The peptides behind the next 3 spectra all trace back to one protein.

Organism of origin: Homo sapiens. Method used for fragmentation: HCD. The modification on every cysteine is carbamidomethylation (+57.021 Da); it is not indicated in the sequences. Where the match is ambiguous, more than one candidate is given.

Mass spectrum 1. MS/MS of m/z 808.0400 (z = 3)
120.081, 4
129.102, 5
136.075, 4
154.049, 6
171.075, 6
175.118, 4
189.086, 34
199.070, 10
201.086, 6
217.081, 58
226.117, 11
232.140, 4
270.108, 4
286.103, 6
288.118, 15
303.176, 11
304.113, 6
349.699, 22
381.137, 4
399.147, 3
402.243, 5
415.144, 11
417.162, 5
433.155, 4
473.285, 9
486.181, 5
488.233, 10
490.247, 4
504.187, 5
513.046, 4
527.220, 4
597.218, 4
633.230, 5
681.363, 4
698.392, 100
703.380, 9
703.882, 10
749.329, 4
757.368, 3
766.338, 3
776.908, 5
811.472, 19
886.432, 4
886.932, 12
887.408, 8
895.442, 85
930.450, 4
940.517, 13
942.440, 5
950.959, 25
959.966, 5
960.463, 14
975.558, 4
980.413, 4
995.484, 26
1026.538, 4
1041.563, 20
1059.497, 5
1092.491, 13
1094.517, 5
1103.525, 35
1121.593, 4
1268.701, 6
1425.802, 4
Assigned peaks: 175.12 [y1+]; 232.14 [y2+]; 303.18 [y3+]; 402.24 [y4+]; 473.29 [y5+]; 698.39 [y7+]; 349.70 [y7++]; 811.47 [y8+]; 940.52 [y9+]; 1041.56 [y10+]; 1268.70 [y12+]; 703.38 [y13++]; 895.44 [y17++]; 959.97 [y18++]; 995.48 [y19++]; 1103.53 [y21++]; 217.08 [b2+]; 304.11 [b3+]; 433.16 [b4+]; 504.19 [b5+]; 633.23 [b6+]; 681.36 [y7-NH3+]; 886.43 [y17-H2O++]; 886.93 [y17-NH3++]; 950.96 [y18-H2O++]; 1094.52 [y21-H2O++]; 199.07 [b2-H2O+]; 286.10 [b3-H2O+]; 415.14 [b4-H2O+]; 486.18 [b5-H2O+]; 189.09 [a2+]; 201.09 [int EA]; 226.12 [int PQ]; 270.11 [int PDG]; 288.12 [int SEA]; 399.15 [int EPDG]; 417.16 [int ESEA]; 703.88 [y13++ M+1]
Peptide: SESEAEPDGDHNITELPQAVAGR [confident]

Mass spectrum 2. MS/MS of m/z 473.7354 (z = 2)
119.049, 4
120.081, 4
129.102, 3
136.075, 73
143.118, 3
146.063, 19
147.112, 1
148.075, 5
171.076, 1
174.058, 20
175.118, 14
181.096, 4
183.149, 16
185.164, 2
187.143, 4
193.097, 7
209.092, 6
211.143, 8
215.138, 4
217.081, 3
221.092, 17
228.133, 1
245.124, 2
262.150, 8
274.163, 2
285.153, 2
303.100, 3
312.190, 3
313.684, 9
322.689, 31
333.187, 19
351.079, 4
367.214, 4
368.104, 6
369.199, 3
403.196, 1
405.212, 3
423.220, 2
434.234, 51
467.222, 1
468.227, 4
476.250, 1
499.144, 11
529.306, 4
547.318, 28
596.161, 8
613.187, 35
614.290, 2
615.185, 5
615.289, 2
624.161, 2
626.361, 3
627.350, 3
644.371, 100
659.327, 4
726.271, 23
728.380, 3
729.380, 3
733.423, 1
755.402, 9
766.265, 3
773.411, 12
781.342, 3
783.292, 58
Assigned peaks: 175.12 [y1+]; 262.15 [y2+]; 333.19 [y3+]; 434.23 [y4+]; 547.32 [y5+]; 274.16 [y5++]; 644.37 [y6+]; 322.69 [y6++]; 773.41 [y7+]; 174.06 [b1+]; 303.10 [b2+]; 614.29 [b5+]; 245.12 [y2-NH3+]; 529.31 [y5-H2O+]; 626.36 [y6-H2O+]; 627.35 [y6-NH3+]; 313.68 [y6-H2O++]; 755.40 [y7-H2O+]; 146.06 [a1+]; 183.15 [int PL-CO]; 187.14 [int LT-CO]; 211.14 [int PL]; 215.14 [int LT]; 312.19 [int PLT]
Peptide: [Acetyl]-MEPLTASR [confident]

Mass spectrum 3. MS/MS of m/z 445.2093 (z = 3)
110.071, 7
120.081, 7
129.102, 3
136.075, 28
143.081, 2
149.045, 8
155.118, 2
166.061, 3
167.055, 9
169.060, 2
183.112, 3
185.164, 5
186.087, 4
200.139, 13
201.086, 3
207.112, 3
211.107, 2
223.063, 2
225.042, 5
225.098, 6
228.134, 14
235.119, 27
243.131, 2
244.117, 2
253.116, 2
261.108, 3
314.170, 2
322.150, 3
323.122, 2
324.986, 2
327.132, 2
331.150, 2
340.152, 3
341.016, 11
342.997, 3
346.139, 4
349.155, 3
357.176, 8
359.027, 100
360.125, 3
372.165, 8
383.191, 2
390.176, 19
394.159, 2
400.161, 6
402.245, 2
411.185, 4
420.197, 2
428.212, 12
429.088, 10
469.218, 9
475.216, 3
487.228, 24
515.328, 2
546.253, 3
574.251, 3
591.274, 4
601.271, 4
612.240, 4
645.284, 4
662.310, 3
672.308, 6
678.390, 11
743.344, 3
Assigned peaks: 253.12 [y2+]; 390.18 [y3+]; 487.23 [y4+]; 244.12 [y4++]; 601.27 [y5+]; 672.31 [y6+]; 743.34 [y7+]; 228.13 [b2+]; 357.18 [b3+]; 428.21 [b4+]; 591.27 [b5+]; 662.31 [b6+]; 372.17 [y3-H2O+]; 469.22 [y4-H2O+]; 211.11 [b2-NH3+]; 340.15 [b3-NH3+]; 411.19 [b4-NH3+]; 574.25 [b5-NH3+]; 645.28 [b6-NH3+]; 200.14 [a2+]; 143.08 [int AA]; 186.09 [int AN]; 201.09 [int EA]; 225.10 [int HS]; 235.12 [int PH]; 243.13 [int LE]; 314.17 [int LEA]; 322.15 [int PHS]; 420.20 [int ANPH]; 110.07 [imm(H)]; 120.08 [imm(F)]; 136.08 [imm(Y)]
Peptide: NLEAYAANPHSF [confident]

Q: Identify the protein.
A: Suppressor of SWI4 1 homolog (PPAN, Q9NQ55).

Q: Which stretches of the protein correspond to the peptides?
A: NLEAYAANPHSF (21-32), MEPLTASR (54-61), SESEAEPDGDHNITELPQAVAGR (238-260).

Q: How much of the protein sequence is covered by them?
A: 43 of 473 residues; coverage 9%.